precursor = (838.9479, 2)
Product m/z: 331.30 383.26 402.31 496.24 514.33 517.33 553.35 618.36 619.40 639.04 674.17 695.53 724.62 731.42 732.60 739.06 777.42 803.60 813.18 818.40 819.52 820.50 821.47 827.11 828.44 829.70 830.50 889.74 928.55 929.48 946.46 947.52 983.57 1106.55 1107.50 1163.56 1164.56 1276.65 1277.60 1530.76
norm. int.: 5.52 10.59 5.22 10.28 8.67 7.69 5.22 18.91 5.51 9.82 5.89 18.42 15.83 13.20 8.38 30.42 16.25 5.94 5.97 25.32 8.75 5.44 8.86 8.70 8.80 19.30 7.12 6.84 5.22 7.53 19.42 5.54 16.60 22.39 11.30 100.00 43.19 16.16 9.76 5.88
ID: SLSLLGC[+57.0215]QSITDAALK
Estimated probability: 99%
Competing matches: -
Calculated mass: 1675.8815 Da
Precursor mass error: -0.1 ppm
Intensity explained: 76%
Cleavages seen: 11 of 15
Observed mass: 1675.881 Da
Residues whose order the peaks leave open: S1-L2, C7-Q8, S9-I10, A14-L15
Assigned peaks: y3 at 331.30, b4-H2O at 383.26, y4 at 402.31, b5-H2O at 496.24, b5 at 514.33, y5 at 517.33, b6-H2O at 553.35, y6 at 618.36, y6 13C at 619.40, y12²⁺ at 639.04, y13²⁺ at 695.53, y7 or b7 at 731.42, y14²⁺ at 739.06, y8 at 818.40, y8 13C at 819.52, parent-H2O²⁺ at 829.70, b9 or y9 at 946.46, y10 at 1106.55, y10 13C at 1107.50, y11 at 1163.56, y11 13C at 1164.56, y12 at 1276.65, y12 13C at 1277.60, b15 at 1530.76

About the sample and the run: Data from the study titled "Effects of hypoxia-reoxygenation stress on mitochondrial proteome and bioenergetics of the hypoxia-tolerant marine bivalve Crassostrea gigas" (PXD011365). organism=Magallana gigas. The enzyme used for digestion was trypsin. Fragment m/z values are accurate only to about 0.5.